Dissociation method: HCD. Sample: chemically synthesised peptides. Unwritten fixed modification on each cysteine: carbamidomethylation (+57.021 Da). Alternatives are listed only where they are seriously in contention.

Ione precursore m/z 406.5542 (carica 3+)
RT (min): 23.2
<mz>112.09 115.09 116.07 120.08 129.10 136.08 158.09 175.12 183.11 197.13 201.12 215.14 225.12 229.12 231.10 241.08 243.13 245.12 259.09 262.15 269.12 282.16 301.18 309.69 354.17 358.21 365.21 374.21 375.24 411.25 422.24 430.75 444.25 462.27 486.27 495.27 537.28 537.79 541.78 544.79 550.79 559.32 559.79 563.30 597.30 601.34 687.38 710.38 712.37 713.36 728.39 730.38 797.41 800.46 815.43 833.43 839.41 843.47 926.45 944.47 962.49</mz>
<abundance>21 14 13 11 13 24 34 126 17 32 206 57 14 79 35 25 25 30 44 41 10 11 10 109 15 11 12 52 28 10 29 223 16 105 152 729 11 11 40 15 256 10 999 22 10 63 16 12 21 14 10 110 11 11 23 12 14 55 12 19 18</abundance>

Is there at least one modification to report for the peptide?
Modifications to report: none.

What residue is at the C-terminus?
R, that is, arginine.

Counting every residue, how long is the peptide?
10 amino acid residues.

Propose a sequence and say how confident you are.
VEELERSLSR
Match confidence: 99%

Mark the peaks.
- 112.09: R-NH3 immonium
- 158.09: y1-NH3
- 175.12: y1
- 201.12: a2
- 215.14: internal EL-CO
- 225.12: internal EL-H2O
- 229.12: b2
- 231.10: internal EE-CO
- 241.08: internal EE-H2O
- 243.13: internal EL
- 245.12: y2-NH3
- 259.09: internal EE
- 262.15: y2
- 301.18: y5-NH3++
- 309.69: y5++
- 365.21: y6-H2O++
- 374.21: y6++
- 375.24: y3
- 422.24: y7-NH3++
- 430.75: y7++
- 444.25: y4-H2O
- 462.27: y4
- 486.27: y8-H2O++
- 495.27: y8++
- 550.79: y9-H2O++
- 559.79: y9++
- 601.34: y5-NH3
- 730.38: y6-NH3
- 843.47: y7-NH3

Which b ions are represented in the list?
b2.

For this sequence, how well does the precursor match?
Calculated m/z 406.5543 implies an error of -0.3 ppm.

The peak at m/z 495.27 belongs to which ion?
The peak at m/z 495.27 belongs to y8++, i.e. the last 8 residues (ELERSLSR), charge 2+.

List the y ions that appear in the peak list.
y1, y2, y3, y4, y5, y6, y7, y8 and y9.